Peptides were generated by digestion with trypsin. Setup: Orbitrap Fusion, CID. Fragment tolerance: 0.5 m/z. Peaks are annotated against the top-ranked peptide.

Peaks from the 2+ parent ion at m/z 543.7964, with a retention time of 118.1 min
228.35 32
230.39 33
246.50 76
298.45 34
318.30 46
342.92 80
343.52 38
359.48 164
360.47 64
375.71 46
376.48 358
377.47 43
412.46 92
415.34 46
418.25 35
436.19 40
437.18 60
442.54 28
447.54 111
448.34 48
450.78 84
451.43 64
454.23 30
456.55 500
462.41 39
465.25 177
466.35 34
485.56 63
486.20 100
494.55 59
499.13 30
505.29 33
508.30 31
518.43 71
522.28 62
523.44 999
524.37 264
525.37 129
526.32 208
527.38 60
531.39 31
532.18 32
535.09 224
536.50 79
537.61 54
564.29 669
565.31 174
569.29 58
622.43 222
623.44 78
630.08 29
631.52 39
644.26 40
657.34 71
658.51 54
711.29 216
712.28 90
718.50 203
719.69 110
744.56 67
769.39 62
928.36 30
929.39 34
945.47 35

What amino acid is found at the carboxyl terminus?
Residue: lysine (K).

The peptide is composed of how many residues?
Length: 7 residues.

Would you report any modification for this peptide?
Yes, record a TMT 6/10/11-plex tag on K7.

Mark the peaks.
b3	318.30
y1	376.48
y1 M+1	377.47
a4	437.18
y5(2+)	450.78
b4	465.25
b4 M+1	466.35
y2	523.44
y2 M+1	524.37
p-H2O(2+)	535.09
b5	564.29
b5 M+1	565.31
y3	622.43
y3 M+1	623.44
b6	711.29
b6 M+1	712.28

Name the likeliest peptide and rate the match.
GEMFVFK(+229.16) (0.95)

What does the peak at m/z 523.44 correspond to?
The ion at m/z 523.44 is y2, corresponding to the last 2 residues (FK), charge 1+.

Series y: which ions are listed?
y1, y2, y3 and y5.

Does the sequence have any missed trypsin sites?
Missed sites: 0.